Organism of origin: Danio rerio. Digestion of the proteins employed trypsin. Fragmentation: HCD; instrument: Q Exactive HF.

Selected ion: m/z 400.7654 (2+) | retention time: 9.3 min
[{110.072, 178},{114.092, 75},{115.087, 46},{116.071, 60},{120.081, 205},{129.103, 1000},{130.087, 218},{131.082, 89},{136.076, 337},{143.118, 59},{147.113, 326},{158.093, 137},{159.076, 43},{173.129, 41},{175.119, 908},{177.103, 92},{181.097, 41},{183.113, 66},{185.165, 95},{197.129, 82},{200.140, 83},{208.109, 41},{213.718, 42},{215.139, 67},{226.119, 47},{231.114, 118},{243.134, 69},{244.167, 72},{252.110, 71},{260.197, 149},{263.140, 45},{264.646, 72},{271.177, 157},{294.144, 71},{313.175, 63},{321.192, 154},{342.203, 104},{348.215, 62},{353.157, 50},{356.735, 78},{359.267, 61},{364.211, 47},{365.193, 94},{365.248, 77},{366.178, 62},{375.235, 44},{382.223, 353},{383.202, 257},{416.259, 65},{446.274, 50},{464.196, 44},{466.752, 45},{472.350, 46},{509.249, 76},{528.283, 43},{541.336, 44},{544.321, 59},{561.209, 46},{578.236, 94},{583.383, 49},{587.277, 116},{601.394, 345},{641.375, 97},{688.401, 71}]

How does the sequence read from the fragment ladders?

Neutral mass 799.516 Da (precursor m/z 400.7654, 2+).

y series read C-terminus first; origin at water plus a proton (19.018):
y1 147.113: +128.095 = K
y2 260.197: +113.084 = L/I
y3 359.267: +99.070 = V
y4 472.350: +113.083 = L/I
y5 601.394: +129.044 = E
MH+ exceeds the last y ion by 199.13, corresponding to a gap that could be A + K

b series, N-terminal end first, starting from the mass of a proton (1.007):
b2 200.140: +199.133 = a gap that could be A + K
b(n) 541.336: +341.196 = a gap (residues unknown)
From the last b ion up to MH+ less water: 241.18 = a gap that could be K + L/I

From these steps alone: (199.133 Da)ELVLK. L = Leu or Ile.

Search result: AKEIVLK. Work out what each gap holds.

199.133 = AK (calculated 199.132)
The peptide's calculated mass is 799.517 Da.

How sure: 99%
Identified fragments: y1-H2O 129.103; y5 601.394; y1 147.113; y1-NH3 130.087; y2 260.197; b2 200.140; y6-NH3^2+ 356.735; y6^2+ 365.248; b2-NH3 183.113; y3 359.267; y5-H2O 583.383; y4 472.350; b5 541.336